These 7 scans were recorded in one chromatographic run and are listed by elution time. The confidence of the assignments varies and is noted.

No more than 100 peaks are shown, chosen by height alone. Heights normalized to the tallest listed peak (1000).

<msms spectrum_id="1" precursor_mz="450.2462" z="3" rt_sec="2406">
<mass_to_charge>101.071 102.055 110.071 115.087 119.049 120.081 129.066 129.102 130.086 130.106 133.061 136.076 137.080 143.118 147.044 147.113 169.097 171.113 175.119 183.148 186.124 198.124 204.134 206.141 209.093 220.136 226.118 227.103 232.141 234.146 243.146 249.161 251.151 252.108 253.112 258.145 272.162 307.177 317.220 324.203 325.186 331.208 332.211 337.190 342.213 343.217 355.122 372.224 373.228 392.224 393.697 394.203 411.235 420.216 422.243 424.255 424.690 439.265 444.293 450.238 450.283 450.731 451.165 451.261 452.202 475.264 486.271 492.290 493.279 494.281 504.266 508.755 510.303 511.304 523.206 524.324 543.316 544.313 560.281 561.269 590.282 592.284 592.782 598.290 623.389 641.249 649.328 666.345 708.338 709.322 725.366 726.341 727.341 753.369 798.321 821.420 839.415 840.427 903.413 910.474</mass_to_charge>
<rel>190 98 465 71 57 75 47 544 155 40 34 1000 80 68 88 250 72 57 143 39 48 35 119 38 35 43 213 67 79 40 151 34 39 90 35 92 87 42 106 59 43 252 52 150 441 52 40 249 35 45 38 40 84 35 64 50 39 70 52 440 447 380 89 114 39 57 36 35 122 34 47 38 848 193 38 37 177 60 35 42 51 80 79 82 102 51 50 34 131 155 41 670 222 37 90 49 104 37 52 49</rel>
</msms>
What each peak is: y1 at 147.11 | y3 at 372.22 | y4 at 486.27 | y6 at 726.34 | y7 at 839.42 | y7(2+) at 420.22 | y8 at 910.47 | y9(2+) at 504.27 | b2 at 243.15 | b3 at 342.21 | b4 at 439.27 | b4(2+) at 220.14 | b5 at 510.30 | b6 at 623.39 | y1-18 at 129.10 | y1-17 at 130.09 | y2-17 at 258.15 | y5-17 at 598.29 | y6-18 at 708.34 | y6-17 at 709.32 | y7-18 at 821.42 | b2-17 at 226.12 | b3-18 at 324.20 | b3-17 at 325.19 | b4-17 at 422.24 | b5-18 at 492.29 | b5-17 at 493.28 | int. PA at 169.10 | int. Q(-17.03)EN at 355.12 | immonium Q at 101.07 | immonium E at 102.06 | y1-18 iso1 at 130.11 | b3 iso1 at 343.22 | y3 iso1 at 373.23 | b5-17 iso1 at 494.28 | b5 iso1 at 511.30 | y6 iso1 at 727.34
Sequence: NKVPALQ(-17.03)ENPQK (0.85)
Modifications: ammonia loss on Q7
Molecular formula: C59H97N17O19
Calculated mass: 1347.7147 Da
Bonds covered: 8 of 11
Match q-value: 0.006

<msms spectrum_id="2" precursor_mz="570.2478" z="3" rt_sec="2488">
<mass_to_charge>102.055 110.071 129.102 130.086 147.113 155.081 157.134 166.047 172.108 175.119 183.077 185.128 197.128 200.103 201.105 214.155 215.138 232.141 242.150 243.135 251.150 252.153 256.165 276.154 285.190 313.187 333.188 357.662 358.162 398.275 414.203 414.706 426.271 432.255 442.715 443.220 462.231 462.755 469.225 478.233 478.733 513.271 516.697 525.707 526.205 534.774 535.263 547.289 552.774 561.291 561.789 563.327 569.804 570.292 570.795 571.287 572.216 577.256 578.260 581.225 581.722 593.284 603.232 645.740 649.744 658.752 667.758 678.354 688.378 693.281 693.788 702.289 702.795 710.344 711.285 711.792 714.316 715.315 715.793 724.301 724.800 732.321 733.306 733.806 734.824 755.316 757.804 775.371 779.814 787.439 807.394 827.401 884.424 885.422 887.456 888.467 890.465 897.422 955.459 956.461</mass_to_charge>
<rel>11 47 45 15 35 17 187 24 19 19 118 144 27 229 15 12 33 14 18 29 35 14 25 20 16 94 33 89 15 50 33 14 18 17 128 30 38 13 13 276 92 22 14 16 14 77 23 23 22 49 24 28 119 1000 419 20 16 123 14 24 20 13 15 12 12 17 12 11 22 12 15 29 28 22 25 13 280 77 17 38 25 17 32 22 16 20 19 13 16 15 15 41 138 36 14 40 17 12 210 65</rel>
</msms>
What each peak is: y1 at 147.11 | y2 at 276.15 | y3 at 432.26 | y5 at 710.34 | y12(2+) at 755.32 | b2 at 200.10 | b3 at 313.19 | y1-18 at 129.10 | y1-17 at 130.09 | b2-17 at 183.08 | a2 at 172.11 | a3 at 285.19 | immonium E at 102.06 | b2 iso1 at 201.11
Sequence: AQIEETTSDYDREK + an aluminium ion in place of three protons (+23.958 Da) (site open) (0.90)

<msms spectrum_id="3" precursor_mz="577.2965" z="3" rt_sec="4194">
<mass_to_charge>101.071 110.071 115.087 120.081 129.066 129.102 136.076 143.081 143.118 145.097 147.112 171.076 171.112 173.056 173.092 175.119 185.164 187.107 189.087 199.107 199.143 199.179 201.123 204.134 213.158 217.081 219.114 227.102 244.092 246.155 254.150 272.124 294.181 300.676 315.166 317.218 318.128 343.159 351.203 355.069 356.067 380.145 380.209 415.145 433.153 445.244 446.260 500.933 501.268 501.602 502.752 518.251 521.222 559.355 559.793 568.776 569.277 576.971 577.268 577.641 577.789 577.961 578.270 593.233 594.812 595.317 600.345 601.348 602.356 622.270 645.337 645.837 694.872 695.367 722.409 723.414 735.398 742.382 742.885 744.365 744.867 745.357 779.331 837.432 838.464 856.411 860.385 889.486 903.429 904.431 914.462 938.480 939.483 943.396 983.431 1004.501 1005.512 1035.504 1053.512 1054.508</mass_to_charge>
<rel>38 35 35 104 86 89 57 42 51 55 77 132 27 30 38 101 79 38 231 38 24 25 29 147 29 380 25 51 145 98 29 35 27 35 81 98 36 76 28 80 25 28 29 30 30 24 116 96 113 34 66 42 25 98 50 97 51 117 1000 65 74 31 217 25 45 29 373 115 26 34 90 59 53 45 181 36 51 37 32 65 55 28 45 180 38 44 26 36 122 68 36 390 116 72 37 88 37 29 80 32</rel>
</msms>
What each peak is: y1 at 175.12 | y5 at 600.35 | y5(2+) at 300.68 | y12(2+) at 744.37 | b2 at 129.07 | b8 at 903.43 | a2 at 101.07 | immonium F at 120.08 | y5 iso1 at 601.35 | y5 iso2 at 602.36 | y12(2+) iso1 at 744.87 | b8 iso1 at 904.43
Sequence: AGLFDRENPEPLNTR as its M+1 isotope (0.45)

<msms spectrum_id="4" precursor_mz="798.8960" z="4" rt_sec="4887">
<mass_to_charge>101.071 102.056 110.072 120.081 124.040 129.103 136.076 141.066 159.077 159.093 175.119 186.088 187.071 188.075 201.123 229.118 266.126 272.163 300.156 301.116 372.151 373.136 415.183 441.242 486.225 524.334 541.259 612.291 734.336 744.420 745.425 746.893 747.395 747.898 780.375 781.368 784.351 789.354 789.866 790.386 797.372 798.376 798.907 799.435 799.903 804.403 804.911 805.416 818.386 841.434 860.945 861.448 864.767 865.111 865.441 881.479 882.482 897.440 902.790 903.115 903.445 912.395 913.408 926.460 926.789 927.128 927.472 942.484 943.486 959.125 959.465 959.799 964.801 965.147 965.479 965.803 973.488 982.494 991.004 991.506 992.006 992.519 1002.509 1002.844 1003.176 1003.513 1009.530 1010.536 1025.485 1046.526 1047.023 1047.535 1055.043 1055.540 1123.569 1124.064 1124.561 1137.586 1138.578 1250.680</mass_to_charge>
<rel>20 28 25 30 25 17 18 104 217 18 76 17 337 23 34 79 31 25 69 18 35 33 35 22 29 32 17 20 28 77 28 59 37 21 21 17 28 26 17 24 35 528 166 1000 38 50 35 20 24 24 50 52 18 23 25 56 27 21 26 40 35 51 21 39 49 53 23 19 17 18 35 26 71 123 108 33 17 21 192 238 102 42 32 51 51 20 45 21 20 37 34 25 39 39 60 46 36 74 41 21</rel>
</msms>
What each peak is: y1 at 175.12 | y4 at 524.33 | y6 at 744.42 | y7 at 881.48 | y7(2+) at 441.24 | y8 at 1009.53 | y9 at 1137.59 | y10 at 1250.68 | y12(2+) at 746.89 | y13(2+) at 804.40 | y14(2+) at 860.95 | y15(2+) at 942.48 | y16(2+) at 991.00 | y17(2+) at 1055.04 | y18(2+) at 1123.57 | y21(3+) at 864.77 | y22(3+) at 902.79 | y23(3+) at 926.46 | y24(3+) at 964.80 | y25(3+) at 1002.51 | b2 at 187.07 | b3 at 300.16 | b4 at 415.18 | b5 at 486.23 | b8 at 818.39 | y16-17(2+) at 982.49 | y17-17(2+) at 1046.53 | b14-17(2+) at 784.35 | a2 at 159.08 | a3 at 272.16 | int. AN at 186.09 | int. ID-28 at 201.12 | int. ID at 229.12 | int. QH at 266.13 | int. DAN at 301.12 | int. DANA at 372.15 | immonium Q at 101.07 | immonium E at 102.06 | immonium H at 110.07 | immonium F at 120.08 | immonium Y at 136.08 | b2 iso1 at 188.08 | y6 iso1 at 745.43 | y12(2+) iso1 at 747.40 | y12(2+) iso2 at 747.90 | y13(2+) iso1 at 804.91 | y13(2+) iso2 at 805.42 | y14(2+) iso1 at 861.45 | y7 iso1 at 882.48 | y23(3+) iso1 at 926.79 | y23(3+) iso2 at 927.13 | y16(2+) iso1 at 991.51 | y16(2+) iso2 at 992.01 | y25(3+) iso1 at 1002.84 | y25(3+) iso2 at 1003.18 | y25(3+) iso3 at 1003.51 | y8 iso1 at 1010.54 | y17-17(2+) iso1 at 1047.02 | y17(2+) iso1 at 1055.54 | y18(2+) iso1 at 1124.06 | y18(2+) iso2 at 1124.56
Sequence: GEIDANAFQHQPYLDNQIQQHGYHIVR as its M+1 isotope (0.98)
Modifications: none
Molecular formula: C141H207N43O43
Calculated mass: 3190.5333 Da
Bonds covered: 20 of 26
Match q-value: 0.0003

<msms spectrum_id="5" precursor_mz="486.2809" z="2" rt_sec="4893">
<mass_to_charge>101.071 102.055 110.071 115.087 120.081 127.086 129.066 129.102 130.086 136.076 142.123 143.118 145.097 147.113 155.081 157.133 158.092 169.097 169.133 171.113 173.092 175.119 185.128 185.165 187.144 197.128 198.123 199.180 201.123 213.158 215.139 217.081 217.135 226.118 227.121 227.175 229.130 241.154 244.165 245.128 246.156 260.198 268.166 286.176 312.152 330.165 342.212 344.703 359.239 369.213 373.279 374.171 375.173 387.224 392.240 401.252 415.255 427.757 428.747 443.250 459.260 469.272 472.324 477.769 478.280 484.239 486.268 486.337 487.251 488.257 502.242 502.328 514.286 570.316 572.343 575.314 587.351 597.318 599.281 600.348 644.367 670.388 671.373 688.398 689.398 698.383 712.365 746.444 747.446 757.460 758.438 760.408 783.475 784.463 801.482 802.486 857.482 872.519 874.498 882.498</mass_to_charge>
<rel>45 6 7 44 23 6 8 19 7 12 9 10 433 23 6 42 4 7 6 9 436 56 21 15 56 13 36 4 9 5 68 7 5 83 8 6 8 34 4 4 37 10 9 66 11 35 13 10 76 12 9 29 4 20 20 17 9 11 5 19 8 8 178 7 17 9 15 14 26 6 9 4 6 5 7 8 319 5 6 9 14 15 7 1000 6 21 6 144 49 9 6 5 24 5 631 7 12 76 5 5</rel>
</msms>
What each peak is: none made
Sequence: unknown

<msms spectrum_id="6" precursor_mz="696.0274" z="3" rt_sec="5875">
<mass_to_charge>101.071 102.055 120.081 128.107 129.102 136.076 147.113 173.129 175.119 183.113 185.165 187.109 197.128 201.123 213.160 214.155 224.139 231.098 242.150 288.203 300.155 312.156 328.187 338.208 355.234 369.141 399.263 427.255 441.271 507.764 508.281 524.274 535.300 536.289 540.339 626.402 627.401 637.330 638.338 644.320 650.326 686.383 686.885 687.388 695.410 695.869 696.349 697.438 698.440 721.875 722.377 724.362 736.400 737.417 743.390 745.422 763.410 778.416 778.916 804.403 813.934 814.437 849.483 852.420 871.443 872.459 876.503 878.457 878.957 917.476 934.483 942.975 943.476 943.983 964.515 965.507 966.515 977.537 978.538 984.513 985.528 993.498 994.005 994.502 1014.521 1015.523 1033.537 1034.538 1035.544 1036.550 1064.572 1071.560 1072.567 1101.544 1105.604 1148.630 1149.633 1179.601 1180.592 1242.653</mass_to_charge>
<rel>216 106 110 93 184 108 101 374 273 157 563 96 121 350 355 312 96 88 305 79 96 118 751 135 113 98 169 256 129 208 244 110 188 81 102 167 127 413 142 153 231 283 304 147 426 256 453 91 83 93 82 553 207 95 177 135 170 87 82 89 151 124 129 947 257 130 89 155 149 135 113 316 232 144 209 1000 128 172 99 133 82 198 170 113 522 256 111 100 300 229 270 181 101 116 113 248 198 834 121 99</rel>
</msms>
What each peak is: y1 at 175.12 | y5 at 535.30 | y6 at 650.33 | y7 at 763.41 | y8 at 876.50 | y9 at 977.54 | y10 at 1105.60 | y11 at 1242.65 | y13(2+) at 721.88 | y14(2+) at 778.42 | y15(2+) at 813.93 | y16(2+) at 878.46 | y17(2+) at 942.98 | y18(2+) at 993.50 | b2 at 201.12 | b2-18 at 183.11 | b3-18 at 312.16 | a2 at 173.13 | int. LDA at 300.16 | immonium Q at 101.07 | immonium E at 102.06 | immonium F at 120.08 | y13(2+) iso1 at 722.38 | y14(2+) iso1 at 778.92 | y15(2+) iso1 at 814.44 | y16(2+) iso1 at 878.96 | y17(2+) iso1 at 943.48 | y17(2+) iso2 at 943.98 | y9 iso1 at 978.54 | y18(2+) iso1 at 994.01 | y18(2+) iso2 at 994.50
Sequence: VTEEALAEHQTLLDAFAAR as its M+1 isotope (0.99)
Modifications: none
Molecular formula: C91H145N25O31
Calculated mass: 2084.0538 Da
Bonds covered: 14 of 18
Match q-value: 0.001

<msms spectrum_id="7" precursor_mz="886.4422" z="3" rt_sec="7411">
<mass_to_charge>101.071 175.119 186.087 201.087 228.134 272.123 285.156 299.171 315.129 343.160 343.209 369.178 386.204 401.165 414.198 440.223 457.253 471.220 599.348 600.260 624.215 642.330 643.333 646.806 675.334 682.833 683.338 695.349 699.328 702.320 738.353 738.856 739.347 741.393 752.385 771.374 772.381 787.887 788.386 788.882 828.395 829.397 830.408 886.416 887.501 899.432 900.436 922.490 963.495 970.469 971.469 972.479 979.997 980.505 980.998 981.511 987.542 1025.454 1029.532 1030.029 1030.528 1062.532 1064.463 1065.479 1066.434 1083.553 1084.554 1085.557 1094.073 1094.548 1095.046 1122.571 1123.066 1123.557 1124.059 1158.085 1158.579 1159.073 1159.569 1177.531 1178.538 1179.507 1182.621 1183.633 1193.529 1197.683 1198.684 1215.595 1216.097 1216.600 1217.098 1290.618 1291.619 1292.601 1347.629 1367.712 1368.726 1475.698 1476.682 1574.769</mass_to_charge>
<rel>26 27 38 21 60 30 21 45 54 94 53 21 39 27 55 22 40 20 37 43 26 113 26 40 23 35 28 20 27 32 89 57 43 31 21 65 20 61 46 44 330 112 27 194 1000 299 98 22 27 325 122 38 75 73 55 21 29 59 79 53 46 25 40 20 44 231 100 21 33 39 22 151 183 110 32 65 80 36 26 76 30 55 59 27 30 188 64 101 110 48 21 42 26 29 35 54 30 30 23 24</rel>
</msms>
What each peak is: none made
Sequence: unassigned

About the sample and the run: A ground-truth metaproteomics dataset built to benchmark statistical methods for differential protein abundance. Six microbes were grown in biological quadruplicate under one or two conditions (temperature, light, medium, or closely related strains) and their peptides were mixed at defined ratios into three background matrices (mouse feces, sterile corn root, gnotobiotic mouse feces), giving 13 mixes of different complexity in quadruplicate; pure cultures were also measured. enzyme=trypsin. Recorded with HCD fragmentation (instrument: Orbitrap Exploris 480).